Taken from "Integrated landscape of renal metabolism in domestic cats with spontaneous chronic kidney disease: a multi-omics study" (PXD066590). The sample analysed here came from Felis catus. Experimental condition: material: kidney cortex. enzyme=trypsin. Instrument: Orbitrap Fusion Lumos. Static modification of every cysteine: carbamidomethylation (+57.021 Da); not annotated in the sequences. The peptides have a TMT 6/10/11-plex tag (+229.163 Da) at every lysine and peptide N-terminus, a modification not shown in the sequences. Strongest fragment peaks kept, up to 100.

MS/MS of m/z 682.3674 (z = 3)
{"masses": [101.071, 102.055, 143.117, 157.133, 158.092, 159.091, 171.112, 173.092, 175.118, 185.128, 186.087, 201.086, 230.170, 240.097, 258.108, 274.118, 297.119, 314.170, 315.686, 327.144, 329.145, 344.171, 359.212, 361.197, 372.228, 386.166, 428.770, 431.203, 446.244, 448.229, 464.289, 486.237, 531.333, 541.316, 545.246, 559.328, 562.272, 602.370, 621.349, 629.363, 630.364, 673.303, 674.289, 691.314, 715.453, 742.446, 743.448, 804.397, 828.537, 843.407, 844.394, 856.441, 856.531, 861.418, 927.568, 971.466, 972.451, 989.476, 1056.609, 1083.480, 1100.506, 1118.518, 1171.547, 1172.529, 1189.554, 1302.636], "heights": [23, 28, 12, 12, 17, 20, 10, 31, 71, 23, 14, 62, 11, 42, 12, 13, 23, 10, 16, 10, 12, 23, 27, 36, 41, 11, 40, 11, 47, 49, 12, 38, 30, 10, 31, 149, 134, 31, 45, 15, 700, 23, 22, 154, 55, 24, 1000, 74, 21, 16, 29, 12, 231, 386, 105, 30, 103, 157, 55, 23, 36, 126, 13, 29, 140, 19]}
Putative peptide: ESLALIAEQGLENSWR - 99%
Chemical formula: C87[13C]4H146N23[15N]O29
Theoretical neutral mass: 2044.0792 Da
Matched intensity: 95%
Bonds covered: 15 of 15
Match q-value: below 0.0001
Species: Felis catus
Neutral mass: 2044.080 Da
Stretches of unproven order: none
Explained peaks: 743.448 = b5, 630.364 = b4, 861.418 = y7, 856.531 = b6, 989.476 = y8, 691.314 = y5, 559.328 = b3, 1189.554 = y10, 562.272 = y4, 1118.518 = y9, 927.568 = b7, 972.451 = y8-NH3, 804.397 = y6, 175.118 = y1, 201.086 = internal AE, 715.453 = a5, 1056.609 = b8, 448.229 = y3, 446.244 = b2, 240.097 = internal EQ-H2O, 486.237 = y8-H2O 2+, 361.197 = y2, 1100.506 = y9-H2O, 602.370 = a4, 173.092 = internal AE-CO, 545.246 = y4-NH3, 971.466 = y8-H2O, 531.333 = a3, 844.394 = y7-NH3, 1172.529 = y10-NH3, 102.055 = immonium E, 359.212 = b1, 344.171 = y2-NH3, 185.128 = internal LA, 673.303 = y5-H2O, 101.071 = immonium Q, 674.289 = y5-NH3, 828.537 = a6, 159.091 = immonium W, 1302.636 = y11, 158.092 = y1-NH3, 843.407 = y7-H2O, 186.087 = internal QG, 1171.547 = y10-H2O, 274.118 = internal SW, 329.145 = internal AEQ, 258.108 = internal EQ, 143.117 = internal GL-CO, 157.133 = internal LA-CO, 230.170 = cleaved tag, 386.166 = internal AEQG, 431.203 = y3-NH3, 541.316 = b3-H2O, 314.170 = internal IAE, 171.112 = internal GL